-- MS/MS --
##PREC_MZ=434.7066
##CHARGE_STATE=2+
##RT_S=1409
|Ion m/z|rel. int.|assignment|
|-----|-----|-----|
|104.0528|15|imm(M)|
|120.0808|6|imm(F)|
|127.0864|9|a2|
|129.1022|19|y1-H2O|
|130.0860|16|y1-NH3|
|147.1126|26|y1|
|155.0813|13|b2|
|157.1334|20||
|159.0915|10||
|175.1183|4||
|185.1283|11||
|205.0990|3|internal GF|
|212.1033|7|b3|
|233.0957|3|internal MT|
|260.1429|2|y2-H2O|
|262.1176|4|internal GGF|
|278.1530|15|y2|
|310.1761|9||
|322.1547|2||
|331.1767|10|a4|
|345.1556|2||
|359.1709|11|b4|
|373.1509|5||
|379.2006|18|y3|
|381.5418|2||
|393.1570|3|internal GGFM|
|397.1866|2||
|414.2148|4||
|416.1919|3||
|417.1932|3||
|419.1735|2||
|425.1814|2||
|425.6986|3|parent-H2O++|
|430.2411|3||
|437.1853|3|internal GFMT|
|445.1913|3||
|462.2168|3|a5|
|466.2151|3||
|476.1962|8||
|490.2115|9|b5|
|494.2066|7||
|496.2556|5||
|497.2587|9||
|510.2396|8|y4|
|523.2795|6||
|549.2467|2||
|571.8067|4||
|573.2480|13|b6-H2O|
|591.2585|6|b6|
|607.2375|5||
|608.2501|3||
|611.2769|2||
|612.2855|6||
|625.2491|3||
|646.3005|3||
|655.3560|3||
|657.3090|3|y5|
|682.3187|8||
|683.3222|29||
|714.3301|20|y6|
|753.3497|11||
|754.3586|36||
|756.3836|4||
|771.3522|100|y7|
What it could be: {"PGGFMTMK": "near certain"}
Modified residues: none | Molecular formula: C38H61N9O10S2 | Precursor error: +0.4 ppm | Taxon: Akkermansia muciniphila | Neutral mass: 867.399 Da | Specificity: one end was not made by the enzyme | Residues whose order the peaks leave open: none

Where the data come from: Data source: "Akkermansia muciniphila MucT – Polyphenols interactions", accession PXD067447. Species of origin: Akkermansia muciniphila ATCC BAA-835. Sample conditions: strain: MucT (ATCC BAA-835); material: cells; medium: basal medium; treatment: vehicle control; time: 21 h. The peptides come from proteins digested with trypsin. Instrument = Orbitrap Exploris 480; fragmentation = HCD.